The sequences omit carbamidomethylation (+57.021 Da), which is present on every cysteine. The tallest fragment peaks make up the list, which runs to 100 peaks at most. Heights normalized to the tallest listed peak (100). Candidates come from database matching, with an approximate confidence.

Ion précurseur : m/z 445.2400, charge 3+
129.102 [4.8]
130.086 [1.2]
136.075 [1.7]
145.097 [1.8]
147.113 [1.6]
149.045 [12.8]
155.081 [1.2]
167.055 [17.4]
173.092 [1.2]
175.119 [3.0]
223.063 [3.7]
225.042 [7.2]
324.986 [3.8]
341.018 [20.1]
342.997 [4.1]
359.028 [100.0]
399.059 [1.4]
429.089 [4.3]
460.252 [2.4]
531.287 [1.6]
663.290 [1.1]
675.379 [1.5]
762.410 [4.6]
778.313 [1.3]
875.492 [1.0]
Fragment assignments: 129.102: y1-H2O; 130.086: y1-NH3; 145.097: a2; 147.113: y1; 155.081: b2-H2O; 173.092: b2; 675.379: y6; 762.410: y7; 875.492: y8
ID: ATQSALSSSRPTK
Probability: 0.90
Other possibilities: nothing close
Modifications: none
Formula: C54H96N18O21
Calculated monoisotopic mass: 1332.6997 Da
Intensity explained: 9%
Bonds covered: 5 of 12
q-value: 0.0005
Specificity: one end was not made by the enzyme
Stretches of unproven order: A1-T2, Q3-A5, S8-T12

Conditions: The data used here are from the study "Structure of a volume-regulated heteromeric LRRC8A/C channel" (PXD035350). Species in the dataset: Homo sapiens and Mus musculus. Cleaved with trypsin. Recorded on Orbitrap Exploris 480.